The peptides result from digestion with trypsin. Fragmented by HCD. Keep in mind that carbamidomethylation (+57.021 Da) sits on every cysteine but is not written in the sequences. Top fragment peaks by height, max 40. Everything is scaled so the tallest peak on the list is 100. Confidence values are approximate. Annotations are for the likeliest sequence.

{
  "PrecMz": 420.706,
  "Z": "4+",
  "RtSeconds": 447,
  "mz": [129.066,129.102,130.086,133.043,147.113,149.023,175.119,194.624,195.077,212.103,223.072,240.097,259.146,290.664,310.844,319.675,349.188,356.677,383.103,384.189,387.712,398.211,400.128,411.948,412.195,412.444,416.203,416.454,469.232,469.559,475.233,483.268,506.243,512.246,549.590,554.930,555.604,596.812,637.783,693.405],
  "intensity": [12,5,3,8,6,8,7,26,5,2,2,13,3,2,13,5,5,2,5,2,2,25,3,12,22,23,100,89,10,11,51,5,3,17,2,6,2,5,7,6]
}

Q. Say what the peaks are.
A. 175.12 (y1); 194.62 (y3++); 130.09 (y3+++); 259.15 (y4++); 387.71 (y6++); 310.84 (y7+++); 349.19 (y8+++); 596.81 (y9++); 398.21 (y9+++); 475.23 (y11+++); 356.68 (y11++++); 240.10 (b2-NH3); 400.13 (b3-NH3); 637.78 (b10-H2O++); 416.20 (parent-H2O++++); 416.45 (parent-NH3++++); 133.04 (immonium C(cam))

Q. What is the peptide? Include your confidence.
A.
#1 QQCAFDRKEEGRR (99%)